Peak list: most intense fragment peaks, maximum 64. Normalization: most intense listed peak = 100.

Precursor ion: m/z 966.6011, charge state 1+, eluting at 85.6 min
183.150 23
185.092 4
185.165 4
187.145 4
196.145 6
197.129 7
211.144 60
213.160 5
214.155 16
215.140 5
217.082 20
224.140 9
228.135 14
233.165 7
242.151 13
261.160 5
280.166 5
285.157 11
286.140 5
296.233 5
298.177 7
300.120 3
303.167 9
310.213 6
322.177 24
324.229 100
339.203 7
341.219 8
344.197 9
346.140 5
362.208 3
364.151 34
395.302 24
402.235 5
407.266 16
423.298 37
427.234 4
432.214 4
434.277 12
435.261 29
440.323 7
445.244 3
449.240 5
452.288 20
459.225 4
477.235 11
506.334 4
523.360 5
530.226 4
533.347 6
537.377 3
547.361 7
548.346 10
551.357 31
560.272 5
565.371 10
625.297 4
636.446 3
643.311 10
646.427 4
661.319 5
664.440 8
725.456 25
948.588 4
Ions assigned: 303.17 = y3 +QGV, 402.24 = y4 +V, 725.46 = y7 +PLL, 242.15 = b2 +QI, 339.20 = b3 +P, 452.29 = b4 +L, 565.37 = b5 +L, 664.44 = b6 +V, 285.16 = y3-18, 434.28 = b4-18, 435.26 = b4-17, 547.36 = b5-18, 548.35 = b5-17, 646.43 = b6-18, 214.16 = a2, 537.38 = a5, 636.45 = a6, 948.59 = parent-18, 324.23 = internal-IPL, 341.22 = internal-LVQ, 423.30 = internal-PLLV, 551.36 = internal-PLLVQ
Peptide candidates:
1) QIPLLVQGV (99%)
Molecular formula: C45H79N11O12; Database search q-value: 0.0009; Protein's organism: Homo sapiens; Neutral mass: 965.594 Da; Order not shown by the fragments: Q1-I2, Q7-V9

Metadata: The sample was sourced from Homo sapiens. No protease digestion was performed before the peptides were measured. Mass spectrometer used: Orbitrap Fusion.